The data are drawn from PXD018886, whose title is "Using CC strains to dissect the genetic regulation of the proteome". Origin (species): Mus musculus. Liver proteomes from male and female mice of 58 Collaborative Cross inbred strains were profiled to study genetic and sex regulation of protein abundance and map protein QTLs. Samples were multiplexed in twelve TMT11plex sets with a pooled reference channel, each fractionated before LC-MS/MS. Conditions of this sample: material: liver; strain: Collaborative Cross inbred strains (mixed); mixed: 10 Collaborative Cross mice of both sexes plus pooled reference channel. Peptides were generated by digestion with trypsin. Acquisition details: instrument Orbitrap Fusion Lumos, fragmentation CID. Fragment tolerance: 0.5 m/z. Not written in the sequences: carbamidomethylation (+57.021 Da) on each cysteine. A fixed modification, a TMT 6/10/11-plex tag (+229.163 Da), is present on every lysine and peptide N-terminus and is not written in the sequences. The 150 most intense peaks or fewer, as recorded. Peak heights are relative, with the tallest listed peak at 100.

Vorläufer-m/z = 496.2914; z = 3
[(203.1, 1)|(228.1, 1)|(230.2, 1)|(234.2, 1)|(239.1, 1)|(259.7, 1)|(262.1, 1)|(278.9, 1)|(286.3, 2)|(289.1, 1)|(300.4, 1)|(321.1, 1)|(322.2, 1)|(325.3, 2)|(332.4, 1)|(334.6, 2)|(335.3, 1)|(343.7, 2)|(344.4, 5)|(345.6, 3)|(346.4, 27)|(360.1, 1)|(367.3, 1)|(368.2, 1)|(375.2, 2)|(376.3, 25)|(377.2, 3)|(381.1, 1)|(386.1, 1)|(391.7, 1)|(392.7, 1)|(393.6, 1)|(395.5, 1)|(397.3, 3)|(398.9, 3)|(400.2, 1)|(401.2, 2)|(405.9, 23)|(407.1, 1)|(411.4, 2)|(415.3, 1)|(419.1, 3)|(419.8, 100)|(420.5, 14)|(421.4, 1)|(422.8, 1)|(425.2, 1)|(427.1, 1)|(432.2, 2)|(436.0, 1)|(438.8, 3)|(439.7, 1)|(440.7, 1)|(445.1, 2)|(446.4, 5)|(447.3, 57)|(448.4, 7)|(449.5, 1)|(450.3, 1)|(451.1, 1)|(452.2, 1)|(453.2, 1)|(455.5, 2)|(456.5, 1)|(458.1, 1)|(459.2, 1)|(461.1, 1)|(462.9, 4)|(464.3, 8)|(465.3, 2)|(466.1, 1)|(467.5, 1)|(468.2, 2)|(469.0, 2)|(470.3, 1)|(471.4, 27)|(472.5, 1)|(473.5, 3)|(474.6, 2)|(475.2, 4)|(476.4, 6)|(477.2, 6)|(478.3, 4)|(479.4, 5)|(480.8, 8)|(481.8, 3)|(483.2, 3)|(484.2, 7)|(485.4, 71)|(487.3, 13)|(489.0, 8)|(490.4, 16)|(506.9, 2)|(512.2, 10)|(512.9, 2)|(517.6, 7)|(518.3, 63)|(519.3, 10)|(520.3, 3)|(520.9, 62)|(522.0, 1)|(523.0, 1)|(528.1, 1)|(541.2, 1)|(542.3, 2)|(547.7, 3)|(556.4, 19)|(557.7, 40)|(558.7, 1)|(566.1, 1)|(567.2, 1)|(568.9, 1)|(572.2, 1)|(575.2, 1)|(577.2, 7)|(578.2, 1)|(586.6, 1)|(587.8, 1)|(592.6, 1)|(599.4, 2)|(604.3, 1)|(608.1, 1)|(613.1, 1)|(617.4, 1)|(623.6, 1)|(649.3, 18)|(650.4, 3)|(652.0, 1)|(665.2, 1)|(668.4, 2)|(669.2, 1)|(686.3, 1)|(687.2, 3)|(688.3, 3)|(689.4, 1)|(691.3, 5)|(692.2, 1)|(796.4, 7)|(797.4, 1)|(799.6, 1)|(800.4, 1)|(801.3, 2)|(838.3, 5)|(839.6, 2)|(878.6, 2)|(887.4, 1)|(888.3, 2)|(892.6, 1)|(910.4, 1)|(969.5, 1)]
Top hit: PHINFMAAK
Certainty: very high, 99%
Mods: only the fixed ones
Theoretical neutral mass: 1485.8532 Da
Mass error: -0.5 ppm
Intensity explained: 58%
Bonds covered: 6 of 8
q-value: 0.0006
From protein: Insulin-degrading enzyme (Ide, Q9JHR7)
Residues: 1010-1018
Organism: Mus musculus
Measured neutral mass: 1485.852 Da
Order not fixed by the main ion series: P1-H2, I3-N4
Matched peaks:
* 376.3 = y1
* 447.3 = y2
* 518.3 = y3
* 649.3 = y4
* 796.4 = y5
* 398.9 = y5(2+)
* 464.3 = b2
* 346.4 = b4(2+)
* 419.8 = b5(2+)
* 485.4 = b6(2+)
* 520.9 = b7(2+)
* 556.4 = b8(2+)
* 490.4 = precursor-H2O(3+)
* 377.2 = y1 13C
* 448.4 = y2 13C
* 465.3 = b2 13C
* 519.3 = y3 13C
* 650.4 = y4 13C
* 797.4 = y5 13C